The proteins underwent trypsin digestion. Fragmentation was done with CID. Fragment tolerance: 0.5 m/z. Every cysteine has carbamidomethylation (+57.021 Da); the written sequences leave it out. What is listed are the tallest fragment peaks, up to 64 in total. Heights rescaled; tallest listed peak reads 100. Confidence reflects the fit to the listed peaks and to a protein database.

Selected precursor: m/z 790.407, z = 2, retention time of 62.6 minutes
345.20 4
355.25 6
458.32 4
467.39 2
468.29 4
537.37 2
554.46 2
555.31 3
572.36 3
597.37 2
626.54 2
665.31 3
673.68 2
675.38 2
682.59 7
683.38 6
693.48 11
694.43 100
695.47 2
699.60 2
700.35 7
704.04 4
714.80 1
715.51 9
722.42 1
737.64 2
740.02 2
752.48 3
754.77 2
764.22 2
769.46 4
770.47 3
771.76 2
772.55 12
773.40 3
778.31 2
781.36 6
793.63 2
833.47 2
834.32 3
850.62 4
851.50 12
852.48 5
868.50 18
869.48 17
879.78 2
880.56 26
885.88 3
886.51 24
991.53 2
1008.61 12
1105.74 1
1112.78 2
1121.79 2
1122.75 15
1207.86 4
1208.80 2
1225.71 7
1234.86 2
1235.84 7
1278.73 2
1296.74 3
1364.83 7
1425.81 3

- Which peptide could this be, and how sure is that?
  SQELNQSVPEIAEK(+8.01)
Conf.: 99%

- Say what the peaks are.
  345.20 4 b3
355.25 6 y3
458.32 4 b4
467.39 2 n/a
468.29 4 y4
537.37 2 n/a
554.46 2 b5-H2O
555.31 3 b5-NH3
572.36 3 b5
597.37 2 y5
626.54 2 n/a
665.31 3 n/a
673.68 2 n/a
675.38 2 n/a
682.59 7 n/a
683.38 6 n/a
693.48 11 n/a
694.43 100 y6
695.47 2 y6 M+1
699.60 2 n/a
700.35 7 b6
704.04 4 n/a
714.80 1 n/a
715.51 9 n/a
722.42 1 n/a
737.64 2 n/a
740.02 2 n/a
752.48 3 n/a
754.77 2 n/a
764.22 2 n/a
769.46 4 b7-H2O
770.47 3 n/a
771.76 2 n/a
772.55 12 n/a
773.40 3 n/a
778.31 2 n/a
781.36 6 n/a
793.63 2 y7
833.47 2 n/a
834.32 3 n/a
850.62 4 n/a
851.50 12 n/a
852.48 5 n/a
868.50 18 b8-H2O
869.48 17 n/a
879.78 2 n/a
880.56 26 y8
885.88 3 n/a
886.51 24 b8
991.53 2 y9-NH3
1008.61 12 y9
1105.74 1 n/a
1112.78 2 n/a
1121.79 2 n/a
1122.75 15 y10
1207.86 4 n/a
1208.80 2 n/a
1225.71 7 b11
1234.86 2 n/a
1235.84 7 y11
1278.73 2 b12-H2O
1296.74 3 b12
1364.83 7 y12
1425.81 3 b13

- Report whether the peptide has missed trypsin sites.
  None present.